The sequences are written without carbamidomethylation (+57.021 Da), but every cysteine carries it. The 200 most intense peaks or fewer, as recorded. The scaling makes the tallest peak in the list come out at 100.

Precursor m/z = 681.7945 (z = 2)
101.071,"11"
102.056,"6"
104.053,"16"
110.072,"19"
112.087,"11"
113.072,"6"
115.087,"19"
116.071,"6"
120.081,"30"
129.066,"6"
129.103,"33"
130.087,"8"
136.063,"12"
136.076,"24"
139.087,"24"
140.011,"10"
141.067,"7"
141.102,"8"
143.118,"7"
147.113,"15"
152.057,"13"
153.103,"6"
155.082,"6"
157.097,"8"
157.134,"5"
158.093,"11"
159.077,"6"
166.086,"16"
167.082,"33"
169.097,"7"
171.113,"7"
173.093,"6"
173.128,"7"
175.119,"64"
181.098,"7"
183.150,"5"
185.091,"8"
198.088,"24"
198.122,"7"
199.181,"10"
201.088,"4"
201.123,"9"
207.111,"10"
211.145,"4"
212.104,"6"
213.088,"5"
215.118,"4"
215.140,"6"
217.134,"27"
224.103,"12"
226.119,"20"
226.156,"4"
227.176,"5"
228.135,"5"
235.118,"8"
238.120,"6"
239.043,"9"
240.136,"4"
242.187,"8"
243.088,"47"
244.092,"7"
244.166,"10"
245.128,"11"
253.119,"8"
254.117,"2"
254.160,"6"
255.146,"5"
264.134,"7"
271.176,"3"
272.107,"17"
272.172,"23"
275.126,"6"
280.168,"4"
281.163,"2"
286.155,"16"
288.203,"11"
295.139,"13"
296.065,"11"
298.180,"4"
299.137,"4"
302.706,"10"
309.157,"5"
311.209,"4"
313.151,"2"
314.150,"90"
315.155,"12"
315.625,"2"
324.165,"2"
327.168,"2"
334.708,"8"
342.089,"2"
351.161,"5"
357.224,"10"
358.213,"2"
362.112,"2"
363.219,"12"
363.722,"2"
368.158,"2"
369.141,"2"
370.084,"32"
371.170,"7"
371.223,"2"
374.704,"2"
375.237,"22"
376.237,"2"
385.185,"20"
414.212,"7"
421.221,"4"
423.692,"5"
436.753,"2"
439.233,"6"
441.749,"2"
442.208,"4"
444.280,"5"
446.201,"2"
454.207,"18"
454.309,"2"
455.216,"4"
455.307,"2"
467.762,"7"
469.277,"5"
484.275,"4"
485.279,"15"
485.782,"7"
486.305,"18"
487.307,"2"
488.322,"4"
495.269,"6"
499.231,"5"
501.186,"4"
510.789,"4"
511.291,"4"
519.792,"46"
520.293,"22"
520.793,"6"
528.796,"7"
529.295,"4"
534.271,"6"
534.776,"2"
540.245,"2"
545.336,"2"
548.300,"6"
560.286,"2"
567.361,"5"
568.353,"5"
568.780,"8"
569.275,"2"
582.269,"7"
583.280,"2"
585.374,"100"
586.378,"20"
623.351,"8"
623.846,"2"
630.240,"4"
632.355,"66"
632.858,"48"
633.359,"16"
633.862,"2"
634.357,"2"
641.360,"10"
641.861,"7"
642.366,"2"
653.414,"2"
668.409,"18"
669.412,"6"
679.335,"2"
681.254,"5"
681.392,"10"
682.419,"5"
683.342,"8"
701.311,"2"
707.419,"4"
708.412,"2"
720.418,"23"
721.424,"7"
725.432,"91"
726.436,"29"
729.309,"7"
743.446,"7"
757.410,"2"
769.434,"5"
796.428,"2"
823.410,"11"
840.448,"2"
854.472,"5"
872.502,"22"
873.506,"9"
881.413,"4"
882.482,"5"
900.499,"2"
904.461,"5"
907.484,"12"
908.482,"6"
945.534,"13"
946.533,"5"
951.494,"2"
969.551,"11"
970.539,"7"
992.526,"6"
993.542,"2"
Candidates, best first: {"AGS(+79.97)PFGT(+79.97)PLSIR": 0.99}
Mods: phosphorylation on S3 and phosphorylation on T7; Formula: C54H89N15O22P2; Calculated mass: 1361.5782 Da; Precursor mass error: -2.7 ppm; Share of listed intensity explained: 30%; Bond coverage: 8 of 11; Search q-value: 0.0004; Order taken from the database: A1-G2, P4-F5, G6-T7
Interpreted peaks:
- 175.12: y1
- 288.20: y2
- 375.24: y3
- 488.32: y4
- 585.37: y5
- 823.41: y7
- 534.27: y9^2+
- 129.07: b2
- 296.07: b3
- 158.09: y1-NH3
- 271.18: y2-NH3
- 357.22: y3-H2O
- 358.21: y3-NH3
- 567.36: y5-H2O
- 568.35: y5-NH3
- 668.41: y6-H3PO4
- 334.71: y6-H3PO4^2+
- 725.43: y7-H3PO4
- 363.22: y7-H3PO4^2+
- 872.50: y8-H3PO4
- 436.75: y8-H3PO4^2+
- 969.55: y9-H3PO4
- 485.28: y9-H3PO4^2+
- 568.78: y10-H3PO4^2+
- 198.09: b3-H3PO4
- 295.14: b4-H3PO4
- 442.21: b5-H3PO4
- 499.23: b6-H3PO4
- 101.07: a2
- 112.09: imm R-NH3
- 120.08: imm F
- 363.72: y7-H3PO4^2+ iso1
- 376.24: y3 iso1
- 485.78: y9-H3PO4^2+ iso1
- 534.78: y9^2+ iso1
- 586.38: y5 iso1
- 669.41: y6-H3PO4 iso1
- 726.44: y7-H3PO4 iso1
- 873.51: y8-H3PO4 iso1

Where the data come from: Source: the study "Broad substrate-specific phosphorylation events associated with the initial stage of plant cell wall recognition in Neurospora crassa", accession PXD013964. Taxon: Neurospora crassa. Enzyme used for proteolysis: trypsin. Instrument: Q Exactive.